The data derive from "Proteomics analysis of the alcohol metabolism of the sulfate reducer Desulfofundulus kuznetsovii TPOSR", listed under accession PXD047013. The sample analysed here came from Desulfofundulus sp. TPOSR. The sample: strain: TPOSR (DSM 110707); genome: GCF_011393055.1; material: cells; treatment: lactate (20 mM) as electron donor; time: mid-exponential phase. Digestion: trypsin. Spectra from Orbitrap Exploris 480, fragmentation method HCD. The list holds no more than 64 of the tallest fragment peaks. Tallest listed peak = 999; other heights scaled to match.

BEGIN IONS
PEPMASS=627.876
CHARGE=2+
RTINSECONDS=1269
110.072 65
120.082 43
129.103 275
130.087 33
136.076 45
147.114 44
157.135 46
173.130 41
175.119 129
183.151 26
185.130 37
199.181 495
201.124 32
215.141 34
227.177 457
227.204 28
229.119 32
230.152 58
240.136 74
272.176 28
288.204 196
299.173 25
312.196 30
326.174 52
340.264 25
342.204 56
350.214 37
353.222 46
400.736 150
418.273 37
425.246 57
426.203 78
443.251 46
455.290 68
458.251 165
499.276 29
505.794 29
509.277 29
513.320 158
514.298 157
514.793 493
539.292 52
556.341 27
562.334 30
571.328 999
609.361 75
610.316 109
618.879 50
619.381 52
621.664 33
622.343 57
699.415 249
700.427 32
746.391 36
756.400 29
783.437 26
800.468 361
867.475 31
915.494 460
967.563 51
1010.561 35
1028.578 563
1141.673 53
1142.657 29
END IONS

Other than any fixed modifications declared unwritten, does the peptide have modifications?
None.

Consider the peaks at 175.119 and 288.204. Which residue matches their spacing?
The spacing of 113.085 matches leucine or isoleucine (L/I), whose residue mass is 113.084.

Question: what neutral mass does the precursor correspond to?
Taking the proton mass 1.00728 off the m/z and then multiplying by 2 gives 1253.737 Da.

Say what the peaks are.
y1 (175.12), y2 (288.20), y4 (514.30), y5 (571.33), y6 (699.42), y6(2+) (350.21), y7 (800.47), y7(2+) (400.74), y8 (915.49), y8(2+) (458.25), y9 (1028.58), y9(2+) (514.79), y10 (1141.67), b2 (227.18), b3 (340.26), b4 (455.29), b5 (556.34), b9 (967.56), y7-NH3 (783.44), y9-H2O (1010.56), y9-H2O(2+) (505.79), y10-H2O(2+) (562.33), a2 (199.18), p-H2O(2+) (618.88), internal LD-CO (201.12), internal LD (229.12), internal TK (230.15), internal LLD (342.20), internal LLDT (443.25), p-H2O(2+) isotope (619.38)

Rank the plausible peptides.
ILLDTKGPEIR (0.99)

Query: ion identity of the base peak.
m/z 571.328 is due to y5, that is, the last 5 residues (GPEIR), charge 1+.

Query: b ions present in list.
b2, b3, b4, b5 and b9.